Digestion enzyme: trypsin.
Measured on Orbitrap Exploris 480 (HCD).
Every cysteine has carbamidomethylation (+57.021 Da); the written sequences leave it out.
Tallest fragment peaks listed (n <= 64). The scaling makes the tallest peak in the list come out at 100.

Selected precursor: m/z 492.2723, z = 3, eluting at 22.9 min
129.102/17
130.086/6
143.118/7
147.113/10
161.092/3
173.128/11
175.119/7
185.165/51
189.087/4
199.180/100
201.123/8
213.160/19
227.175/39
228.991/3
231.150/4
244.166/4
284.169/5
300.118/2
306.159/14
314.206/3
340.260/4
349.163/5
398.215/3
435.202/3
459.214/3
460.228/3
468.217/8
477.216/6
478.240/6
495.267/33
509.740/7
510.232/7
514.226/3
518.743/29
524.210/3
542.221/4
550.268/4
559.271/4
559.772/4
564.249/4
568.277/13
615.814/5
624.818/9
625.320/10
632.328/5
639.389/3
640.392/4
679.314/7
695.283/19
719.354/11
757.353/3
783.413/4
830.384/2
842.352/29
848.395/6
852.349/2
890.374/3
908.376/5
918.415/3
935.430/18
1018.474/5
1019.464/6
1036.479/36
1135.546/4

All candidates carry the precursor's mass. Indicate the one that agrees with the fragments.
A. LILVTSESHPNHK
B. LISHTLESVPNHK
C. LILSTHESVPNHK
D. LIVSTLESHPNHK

Candidate A: LILVTSESHPNHK. Matches among the b and y ions: 16 for A, 7 for B, 9 for C and 9 for D.

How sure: secure
Fragment annotation: 147.113 = y_1 | 284.169 = y_2 | 398.215 = y_3 | 495.267 = y_4 | 632.328 = y_5 | 719.354 = y_6 | 848.395 = y_7 | 935.430 = y_8 | 468.217 = y_8^2+ | 1036.479 = y_9 | 518.743 = y_9^2+ | 1135.546 = y_10 | 568.277 = y_10^2+ | 624.818 = y_11^2+ | 227.175 = b_2 | 340.260 = b_3 | 129.102 = y_1-18 | 130.086 = y_1-17 | 478.240 = y_4-17 | 830.384 = y_7-18 | 918.415 = y_8-17 | 459.214 = y_8-18^2+ | 1018.474 = y_9-18 | 1019.464 = y_9-17 | 509.740 = y_9-18^2+ | 510.232 = y_9-17^2+ | 559.271 = y_10-18^2+ | 615.814 = y_11-18^2+ | 199.180 = a_2 | 161.092 = internal TS-28 | 173.128 = internal VT-28 | 185.165 = internal LV-28 | 189.087 = internal TS | 201.123 = internal VT | 213.160 = internal LV | 314.206 = internal LVT | 349.163 = internal HPN | 559.772 = y_10-18^2+ isotope | 625.320 = y_11^2+ isotope